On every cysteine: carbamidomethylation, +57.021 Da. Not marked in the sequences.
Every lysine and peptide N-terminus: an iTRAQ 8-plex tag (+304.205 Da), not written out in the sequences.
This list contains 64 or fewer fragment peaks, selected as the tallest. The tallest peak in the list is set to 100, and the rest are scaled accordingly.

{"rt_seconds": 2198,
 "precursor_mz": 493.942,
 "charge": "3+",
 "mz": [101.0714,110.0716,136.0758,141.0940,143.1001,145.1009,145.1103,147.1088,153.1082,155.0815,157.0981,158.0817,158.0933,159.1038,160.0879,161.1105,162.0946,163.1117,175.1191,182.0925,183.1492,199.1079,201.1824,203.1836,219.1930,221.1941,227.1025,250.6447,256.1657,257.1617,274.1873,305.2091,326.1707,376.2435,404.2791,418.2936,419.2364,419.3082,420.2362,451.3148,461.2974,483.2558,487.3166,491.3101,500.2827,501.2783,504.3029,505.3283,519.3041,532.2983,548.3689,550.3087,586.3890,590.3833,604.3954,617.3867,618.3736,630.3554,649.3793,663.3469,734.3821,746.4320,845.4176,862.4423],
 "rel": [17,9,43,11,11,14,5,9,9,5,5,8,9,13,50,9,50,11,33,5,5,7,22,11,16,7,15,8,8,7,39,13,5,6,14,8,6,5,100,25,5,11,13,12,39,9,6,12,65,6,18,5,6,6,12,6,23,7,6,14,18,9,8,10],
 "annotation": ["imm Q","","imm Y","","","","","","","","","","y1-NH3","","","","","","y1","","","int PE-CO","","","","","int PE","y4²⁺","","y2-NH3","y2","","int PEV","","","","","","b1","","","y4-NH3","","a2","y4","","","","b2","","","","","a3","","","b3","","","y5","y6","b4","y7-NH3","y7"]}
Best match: DVVQAYPEVR
ID confidence: secure
Intensity explained: 51%
Taxon: Homo sapiens
Residues the ladder does not order: P7-E8

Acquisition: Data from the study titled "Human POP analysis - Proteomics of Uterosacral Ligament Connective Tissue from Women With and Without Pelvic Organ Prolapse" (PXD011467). Material from Homo sapiens was analysed. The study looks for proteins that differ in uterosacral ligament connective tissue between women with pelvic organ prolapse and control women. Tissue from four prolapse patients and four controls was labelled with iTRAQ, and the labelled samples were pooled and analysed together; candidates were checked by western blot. The sample: material: uterosacral ligament connective tissue. The proteins were cleaved with trypsin. For these measurements the instrument was Q Exactive.